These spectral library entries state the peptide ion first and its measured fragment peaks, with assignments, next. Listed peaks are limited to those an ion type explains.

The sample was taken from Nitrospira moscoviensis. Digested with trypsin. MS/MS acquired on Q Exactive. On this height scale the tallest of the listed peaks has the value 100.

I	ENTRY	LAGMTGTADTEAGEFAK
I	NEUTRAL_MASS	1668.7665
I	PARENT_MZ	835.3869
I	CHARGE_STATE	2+
129.102 : 17 y1-H2O
147.112 : 20 y1
157.132 : 29 a2
185.128 : 38 b2
218.148 : 16 y2
242.149 : 100 b3
967.436 : 32 y9
1038.463 : 27 y10
1196.540 : 40 y12
1297.585 : 28 y13
Posterior probability: 99%

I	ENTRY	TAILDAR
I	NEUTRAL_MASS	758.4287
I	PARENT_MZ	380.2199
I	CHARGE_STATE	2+
74.060 : 9 a1
86.097 : 100 immonium L/I
112.087 : 10 immonium R-NH3
145.096 : 17 a2
158.092 : 5 y1-NH3
173.091 : 7 b2
175.118 : 27 y1
246.154 : 21 y2
474.263 : 5 y4
587.345 : 7 y5
Posterior probability: 95%